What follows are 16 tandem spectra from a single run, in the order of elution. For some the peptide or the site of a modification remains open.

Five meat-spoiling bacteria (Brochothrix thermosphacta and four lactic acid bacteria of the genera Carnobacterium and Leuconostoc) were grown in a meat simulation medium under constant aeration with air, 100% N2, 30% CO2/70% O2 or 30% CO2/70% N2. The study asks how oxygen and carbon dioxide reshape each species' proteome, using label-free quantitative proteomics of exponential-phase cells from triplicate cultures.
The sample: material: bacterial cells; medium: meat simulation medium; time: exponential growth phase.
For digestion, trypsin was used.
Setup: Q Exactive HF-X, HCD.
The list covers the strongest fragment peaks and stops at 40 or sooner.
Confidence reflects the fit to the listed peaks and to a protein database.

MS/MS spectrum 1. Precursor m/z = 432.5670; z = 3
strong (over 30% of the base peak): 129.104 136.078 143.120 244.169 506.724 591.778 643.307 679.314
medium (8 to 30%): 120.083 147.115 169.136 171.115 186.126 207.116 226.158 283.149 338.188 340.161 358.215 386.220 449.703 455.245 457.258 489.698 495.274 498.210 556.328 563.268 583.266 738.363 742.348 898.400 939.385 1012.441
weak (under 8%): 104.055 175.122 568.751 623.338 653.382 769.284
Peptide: (+57.02)-RPGSMGPVAPNR 0.30; else another sequence or form 0.70
Fragment ions:
104.055	imm. M
175.122	y1
386.220	y3
455.245	b4
457.258	y4
556.328	y5
643.307	b6
653.382	y6

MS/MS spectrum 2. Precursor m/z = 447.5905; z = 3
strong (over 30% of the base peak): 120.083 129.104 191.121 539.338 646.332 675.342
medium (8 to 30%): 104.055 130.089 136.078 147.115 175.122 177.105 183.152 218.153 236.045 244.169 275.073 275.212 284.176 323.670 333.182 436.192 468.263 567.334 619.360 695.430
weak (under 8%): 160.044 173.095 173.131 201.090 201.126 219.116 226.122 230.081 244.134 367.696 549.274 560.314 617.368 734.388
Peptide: (+27.99)-VRPSVKPIC(+57.02)EK 0.80; else another sequence or form 0.20
Fragment ions:
129.104	y1-H2O
130.089	y1-NH3
147.115	y1
191.121	b3^2+
226.122	b4-NH3^2+
284.176	b2
323.670	y5^2+
436.192	y3
468.263	b4
539.338	a5
549.274	y4
567.334	b5
646.332	y5
695.430	b6

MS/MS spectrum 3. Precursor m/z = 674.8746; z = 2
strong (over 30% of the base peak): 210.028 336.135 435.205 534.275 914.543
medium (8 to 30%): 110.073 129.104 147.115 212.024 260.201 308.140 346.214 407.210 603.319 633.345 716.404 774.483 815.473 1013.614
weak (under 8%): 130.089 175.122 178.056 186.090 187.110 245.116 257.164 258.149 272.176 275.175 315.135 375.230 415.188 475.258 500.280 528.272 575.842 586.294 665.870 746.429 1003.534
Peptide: TN(-17.03)HVVVIQEAQK 0.75; else another sequence or form 0.25
Fragment ions:
110.073	imm. H
129.104	y1-H2O
130.089	y1-NH3
147.115	y1
257.164	y2-H2O
258.149	y2-NH3
275.175	y2
308.140	a3
336.135	b3
346.214	y3
407.210	a4
435.205	b4
475.258	y4
534.275	b5
575.842	y10^2+
586.294	y5-NH3
603.319	y5
633.345	b6
665.870	prec-H2O^2+
716.404	y6
746.429	b7
815.473	y7
914.543	y8
1003.534	b9
1013.614	y9

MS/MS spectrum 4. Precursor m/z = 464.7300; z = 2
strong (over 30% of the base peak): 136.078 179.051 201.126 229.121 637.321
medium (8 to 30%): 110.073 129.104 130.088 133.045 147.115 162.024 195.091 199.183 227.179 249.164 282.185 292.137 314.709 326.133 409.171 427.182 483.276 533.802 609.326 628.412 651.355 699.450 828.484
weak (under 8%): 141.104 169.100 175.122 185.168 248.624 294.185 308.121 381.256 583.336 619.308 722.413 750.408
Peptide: HGMTPIIC(+57.02) 0.99
Cleavage: one end was not made by the enzyme
Fragment ions:
110.073	imm. H
133.045	imm. C(cam)
179.051	y1
195.091	b2
292.137	y2
308.121	b3-H2O
326.133	b3
409.171	b4-H2O
427.182	b4
609.326	a6
619.308	b6-H2O
637.321	b6
722.413	a7
750.408	b7

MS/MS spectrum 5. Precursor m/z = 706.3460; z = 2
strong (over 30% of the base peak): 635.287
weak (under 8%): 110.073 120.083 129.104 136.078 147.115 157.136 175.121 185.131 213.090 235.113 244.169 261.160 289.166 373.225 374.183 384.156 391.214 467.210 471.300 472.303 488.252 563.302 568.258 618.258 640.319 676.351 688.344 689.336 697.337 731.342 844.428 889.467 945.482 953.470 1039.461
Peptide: (+27.99)-FGPHTLAGDDPTR 0.35; else another sequence or form 0.65
Fragment ions:
110.073	imm. H
120.083	imm. F
175.121	y1
373.225	y3
467.210	b4
488.252	y4
568.258	b5
697.337	prec-H2O^2+
731.342	y7
844.428	y8
945.482	y9
1039.461	b10

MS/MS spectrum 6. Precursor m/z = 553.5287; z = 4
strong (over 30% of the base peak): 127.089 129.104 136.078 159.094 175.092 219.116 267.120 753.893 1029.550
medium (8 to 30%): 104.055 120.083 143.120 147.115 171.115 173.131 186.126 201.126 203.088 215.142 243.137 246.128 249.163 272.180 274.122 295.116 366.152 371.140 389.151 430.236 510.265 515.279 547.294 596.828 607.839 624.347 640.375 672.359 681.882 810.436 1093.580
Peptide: AMDSWLYEGKPATHLAYEK isolated at M+1 0.90
Fragment ions:
104.055	imm. M
129.104	y1-H2O
136.078	imm. Y
147.115	y1
159.094	imm. W
175.092	a2
203.088	b2
371.140	internal DSW-H2O
389.151	internal DSW
510.265	y4
515.279	y9^2+
607.839	y11^2+
672.359	y12^2+
753.893	y13^2+
810.436	y14^2+
1029.550	y9

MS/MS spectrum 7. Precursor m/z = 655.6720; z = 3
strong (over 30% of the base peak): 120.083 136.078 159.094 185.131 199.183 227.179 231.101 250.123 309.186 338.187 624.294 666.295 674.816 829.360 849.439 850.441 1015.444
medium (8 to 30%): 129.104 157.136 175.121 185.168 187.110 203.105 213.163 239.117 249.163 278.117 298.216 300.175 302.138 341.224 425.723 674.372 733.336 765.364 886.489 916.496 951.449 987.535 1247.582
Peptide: unassigned

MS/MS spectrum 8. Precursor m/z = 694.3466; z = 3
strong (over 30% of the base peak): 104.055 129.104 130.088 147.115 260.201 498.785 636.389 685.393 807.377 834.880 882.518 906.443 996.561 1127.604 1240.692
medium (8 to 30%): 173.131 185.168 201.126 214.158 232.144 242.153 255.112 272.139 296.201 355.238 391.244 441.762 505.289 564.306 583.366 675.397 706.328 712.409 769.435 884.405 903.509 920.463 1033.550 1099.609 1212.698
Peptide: LSIVDVEN(-17.03)GHQPLAYDDGR 0.25; else LSIVDVENGHQ(-17.03)PLAYDDGR 0.10; else another sequence or form 0.65
The site of the modification is ambiguous.
Fragment ions, assuming the first:
173.131	a2
201.126	b2
232.144	y2
296.201	b3-H2O
834.880	y15^2+
884.405	y16^2+
906.443	y8

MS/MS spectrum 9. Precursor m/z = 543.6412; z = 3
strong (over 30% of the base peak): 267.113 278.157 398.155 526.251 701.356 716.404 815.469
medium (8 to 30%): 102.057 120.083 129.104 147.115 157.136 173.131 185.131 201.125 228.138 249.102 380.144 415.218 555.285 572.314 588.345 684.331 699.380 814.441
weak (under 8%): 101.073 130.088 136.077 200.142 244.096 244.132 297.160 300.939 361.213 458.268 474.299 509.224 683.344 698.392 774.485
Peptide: KDTLNEIVQNLS(+27.99)VK 0.90
Fragment ions:
101.073	imm. Q
102.057	imm. E
129.104	y1-H2O
130.088	y1-NH3
147.115	y1
244.132	b2
361.213	y3
458.268	b4
474.299	y4
555.285	b5-NH3
572.314	b5
588.345	y5
683.344	b6-H2O
684.331	b6-NH3
698.392	y6-H2O
699.380	y6-NH3
701.356	b6
716.404	y6
814.441	b7
815.469	y7

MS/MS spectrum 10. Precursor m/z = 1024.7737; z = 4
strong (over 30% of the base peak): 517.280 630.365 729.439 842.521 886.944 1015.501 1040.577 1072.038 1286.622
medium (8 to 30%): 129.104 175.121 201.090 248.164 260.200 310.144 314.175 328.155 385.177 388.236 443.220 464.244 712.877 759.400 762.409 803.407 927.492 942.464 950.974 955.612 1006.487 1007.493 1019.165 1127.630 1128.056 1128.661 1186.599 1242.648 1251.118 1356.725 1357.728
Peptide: KLPMSMAPALPTEGVAETQLEQPTEITSHSVEEVTDTK isolated at M+1 0.90
Fragment ions:
129.104	y1-H2O
201.090	internal AE
248.164	y2
310.144	internal PTE-H2O
328.155	internal PTE
385.177	internal PTEG
464.244	y4
712.877	b14^2+
759.400	b7
762.409	b15^2+
886.944	y16^2+
927.492	b9
942.464	y17-NH3^2+
950.974	y17^2+
1006.487	y18-H2O^2+
1007.493	y9
1015.501	y18^2+
1019.165	y28^3+
1040.577	b10
1072.038	y19^2+
1186.599	y21^2+
1251.118	y22^2+
1286.622	y23^2+

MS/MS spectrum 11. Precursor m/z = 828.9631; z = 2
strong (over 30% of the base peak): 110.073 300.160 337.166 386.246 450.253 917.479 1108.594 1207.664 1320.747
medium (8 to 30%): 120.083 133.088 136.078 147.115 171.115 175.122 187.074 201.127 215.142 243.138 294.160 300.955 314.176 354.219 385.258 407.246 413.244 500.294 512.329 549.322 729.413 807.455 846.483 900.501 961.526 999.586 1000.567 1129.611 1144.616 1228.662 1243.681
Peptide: (+43.01)-GVHIVFDQSVFPLR 0.85; else another sequence or form 0.15
Fragment ions:
110.073	imm. H
120.083	imm. F
175.122	y1
337.166	b3
385.258	y3
450.253	b4
549.322	b5
729.413	y12^2+
961.526	y8
1108.594	y9
1207.664	y10
1320.747	y11

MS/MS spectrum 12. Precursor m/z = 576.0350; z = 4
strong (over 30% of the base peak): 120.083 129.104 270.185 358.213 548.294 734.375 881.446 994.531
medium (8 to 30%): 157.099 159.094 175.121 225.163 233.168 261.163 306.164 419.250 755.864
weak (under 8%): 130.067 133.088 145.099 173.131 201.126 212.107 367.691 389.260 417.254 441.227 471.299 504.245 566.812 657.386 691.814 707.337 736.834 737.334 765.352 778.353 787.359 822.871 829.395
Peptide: VTAADSVFPFAQAETAWLPNK + a calcium ion in place of two protons (+37.947 Da) (site open) 0.40; else another sequence or form 0.60
Fragment ions:
120.083	imm. F
129.104	y1-H2O
159.094	imm. W
173.131	a2
201.126	b2
261.163	y2
358.213	y3
471.299	y4
657.386	y5
707.337	y12^2+
755.864	y13^2+
829.395	y14^2+

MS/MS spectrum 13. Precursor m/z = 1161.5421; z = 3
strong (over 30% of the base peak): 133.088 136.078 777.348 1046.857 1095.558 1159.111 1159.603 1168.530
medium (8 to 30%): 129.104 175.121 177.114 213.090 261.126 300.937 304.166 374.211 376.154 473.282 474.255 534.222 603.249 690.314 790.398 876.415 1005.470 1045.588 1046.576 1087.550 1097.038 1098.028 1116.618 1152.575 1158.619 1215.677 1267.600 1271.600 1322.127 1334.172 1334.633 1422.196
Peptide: ETYSSASLTGVELEKDWGNFVYEVSGVDDER isolated at M+1 0.70; else another sequence or form 0.30
Fragment ions:
136.078	imm. Y
175.121	y1
213.090	b2-H2O
304.166	y2
376.154	b3-H2O
534.222	y4
690.314	y6
777.348	y7
876.415	y8
1005.470	y9
1168.530	y10
1267.600	y11
1271.600	y22^2+
1322.127	y23^2+
1422.196	y25^2+

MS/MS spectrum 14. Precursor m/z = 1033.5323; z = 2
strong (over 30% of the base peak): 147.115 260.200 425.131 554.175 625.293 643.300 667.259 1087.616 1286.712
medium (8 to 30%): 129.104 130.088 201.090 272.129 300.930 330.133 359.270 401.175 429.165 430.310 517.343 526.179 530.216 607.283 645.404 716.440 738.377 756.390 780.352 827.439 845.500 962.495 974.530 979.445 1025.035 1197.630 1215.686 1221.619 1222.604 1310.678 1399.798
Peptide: AEAEEILAQLEEAGASAVIK with an aluminium ion in place of three protons (+23.958 Da); the site is not settled 0.90
Fragment ions:
129.104	y1-H2O
130.088	y1-NH3
147.115	y1
201.090	b2
260.200	y2
272.129	b3
330.133	internal EEA
359.270	y3
425.131	b4
430.310	y4
517.343	y5
526.179	a5
554.175	b5
645.404	y7
667.259	b6
716.440	y8
780.352	b7
974.530	y10
979.445	b9
1087.616	y11
1215.686	y12
1286.712	y13
1399.798	y14

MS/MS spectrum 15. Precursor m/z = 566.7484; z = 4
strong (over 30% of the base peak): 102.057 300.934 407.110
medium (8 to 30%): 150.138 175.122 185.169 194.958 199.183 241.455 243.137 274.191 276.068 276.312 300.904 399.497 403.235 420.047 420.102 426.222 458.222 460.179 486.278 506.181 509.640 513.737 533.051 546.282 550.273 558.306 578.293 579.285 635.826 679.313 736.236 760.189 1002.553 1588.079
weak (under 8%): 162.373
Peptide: C(+57.02)DMVDDEELLELVEM(+15.99)EVR plus an aluminium ion in place of three protons (+23.958 Da), site not determined 0.90
Fragment ions:
102.057	imm. E
175.122	y1
274.191	y2
276.068	b2
403.235	y3
407.110	b3
426.222	y7-CH4SO^2+
458.222	y7^2+
486.278	y4-CH4SO
506.181	b4
513.737	y8-H2O^2+
550.273	y4
579.285	y9^2+
635.826	y10^2+
736.236	b6

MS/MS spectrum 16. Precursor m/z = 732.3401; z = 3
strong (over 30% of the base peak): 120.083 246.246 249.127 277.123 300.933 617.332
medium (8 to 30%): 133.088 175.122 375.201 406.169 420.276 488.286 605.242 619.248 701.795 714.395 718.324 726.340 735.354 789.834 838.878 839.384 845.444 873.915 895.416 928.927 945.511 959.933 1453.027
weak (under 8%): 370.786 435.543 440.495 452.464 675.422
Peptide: FEELYDETTAILDEIAER with a calcium ion in place of two protons (+37.947 Da) (unlocalised) 0.40; else another sequence or form 0.60
Fragment ions:
120.083	imm. F
175.122	y1
249.127	a2
277.123	b2
375.201	y3
406.169	b3
488.286	y4
617.332	y5
726.340	prec-H2O^3+
838.878	y14^2+
839.384	y14^2+ M+1
845.444	y7
895.416	y15^2+
959.933	y16^2+